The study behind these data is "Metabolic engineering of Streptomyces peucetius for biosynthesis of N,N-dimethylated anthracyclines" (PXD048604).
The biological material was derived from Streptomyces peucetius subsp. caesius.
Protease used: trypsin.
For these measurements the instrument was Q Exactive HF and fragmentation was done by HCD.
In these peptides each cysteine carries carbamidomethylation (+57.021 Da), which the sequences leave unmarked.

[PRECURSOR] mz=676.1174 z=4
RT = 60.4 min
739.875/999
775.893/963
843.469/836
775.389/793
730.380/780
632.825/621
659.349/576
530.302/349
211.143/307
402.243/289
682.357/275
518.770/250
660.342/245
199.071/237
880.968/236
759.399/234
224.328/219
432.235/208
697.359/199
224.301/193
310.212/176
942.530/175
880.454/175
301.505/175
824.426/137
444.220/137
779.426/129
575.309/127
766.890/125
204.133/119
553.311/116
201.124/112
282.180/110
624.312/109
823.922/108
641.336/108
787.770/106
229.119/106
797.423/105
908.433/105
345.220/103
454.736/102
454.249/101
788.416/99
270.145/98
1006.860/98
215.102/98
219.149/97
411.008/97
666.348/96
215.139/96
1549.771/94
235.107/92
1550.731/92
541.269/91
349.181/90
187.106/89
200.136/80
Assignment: RAGFPHLEQLDVDAPLVLAEQGAVR
Confidence in the match: 99%
Modified residues: none; Monoisotopic mass: 2700.4347 Da; Share of listed intensity explained: 73%; Bond coverage: 18 of 24; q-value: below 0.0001
Assignments:
187.11 internal DV-28
201.12 internal LD-28
211.14 internal PL
215.10 internal DV
229.12 internal LD
282.18 internal APL
310.21 internal PLV
345.22 y3
402.24 y4
432.24 b4
454.74 b8^2
518.77 b9^2
530.30 y5
575.31 b10^2
624.31 b11-17^2
632.83 b11^2
641.34 y6-18
659.35 y6
666.35 b6
682.36 b12^2
730.38 y7
739.88 b13^2
766.89 b14-17^2
775.39 b14^2
775.89 b14^2 M+1
779.43 b7
823.92 b15^2
824.43 b15^2 M+1
843.47 y8
880.45 b16^2
942.53 y9
1549.77 b14